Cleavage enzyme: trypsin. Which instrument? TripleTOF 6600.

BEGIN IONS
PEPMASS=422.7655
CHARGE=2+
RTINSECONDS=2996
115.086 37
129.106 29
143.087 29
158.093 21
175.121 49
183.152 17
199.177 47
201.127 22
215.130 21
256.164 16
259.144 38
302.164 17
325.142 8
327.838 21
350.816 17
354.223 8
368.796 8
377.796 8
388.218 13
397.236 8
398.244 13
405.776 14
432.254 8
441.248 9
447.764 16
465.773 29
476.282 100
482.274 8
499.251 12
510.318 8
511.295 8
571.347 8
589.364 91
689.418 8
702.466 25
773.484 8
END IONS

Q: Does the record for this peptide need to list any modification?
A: Negative.

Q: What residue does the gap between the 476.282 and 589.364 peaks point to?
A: With a residue mass of 113.084, leucine or isoleucine (L/I) matches the gap of 113.082.

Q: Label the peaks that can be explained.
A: {"115.09": "a(2)", "158.09": "y(1)-NH3", "175.12": "y(1)", "256.16": "b(3)", "476.28": "y(4)", "571.35": "y(5)-H2O", "589.36": "y(5)", "773.48": "y(7)"}

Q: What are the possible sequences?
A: AALLSLTR - 98%

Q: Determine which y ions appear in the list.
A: y1, y4, y5 and y7.